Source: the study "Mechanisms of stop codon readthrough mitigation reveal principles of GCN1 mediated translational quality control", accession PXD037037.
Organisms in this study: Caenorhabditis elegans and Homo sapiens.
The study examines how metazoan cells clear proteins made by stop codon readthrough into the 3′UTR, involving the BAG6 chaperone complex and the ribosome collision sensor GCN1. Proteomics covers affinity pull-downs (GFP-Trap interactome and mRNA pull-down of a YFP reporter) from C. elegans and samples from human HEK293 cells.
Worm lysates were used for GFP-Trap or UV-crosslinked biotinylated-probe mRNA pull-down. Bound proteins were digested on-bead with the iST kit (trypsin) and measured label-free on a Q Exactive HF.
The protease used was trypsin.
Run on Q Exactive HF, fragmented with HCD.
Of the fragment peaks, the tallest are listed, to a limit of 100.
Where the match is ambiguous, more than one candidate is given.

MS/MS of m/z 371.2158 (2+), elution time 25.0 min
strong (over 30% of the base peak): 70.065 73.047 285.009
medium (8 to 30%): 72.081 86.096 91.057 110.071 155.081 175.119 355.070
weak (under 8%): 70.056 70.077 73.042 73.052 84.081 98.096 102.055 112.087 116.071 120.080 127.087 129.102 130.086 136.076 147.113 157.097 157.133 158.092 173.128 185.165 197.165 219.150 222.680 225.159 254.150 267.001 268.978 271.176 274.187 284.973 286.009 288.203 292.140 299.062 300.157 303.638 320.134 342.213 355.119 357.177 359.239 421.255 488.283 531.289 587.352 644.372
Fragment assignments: 70.065: Imm-P; 72.081: Imm-V; 86.096: Imm-L/I; 102.055: Imm-E; 112.087: Imm-R-NH3; 127.087: a2; 129.102: int GV-CO; 155.081: b2; 157.097: int GV; 158.092: y1-NH3; 175.119: y1; 254.150: b3; 271.176: y2-NH3; 288.203: y2; 300.157: int VEA; 342.213: y3-NH3; 357.177: int GVEA; 359.239: y3; 488.283: y4; 587.352: y5; 644.372: y6
Call: PGVEAIR, probability 99%
Mods: none
Molecular formula: C32H56N10O10
Precursor error: -1.4 ppm
Matched intensity: 50%
Bonds covered: 6 of 6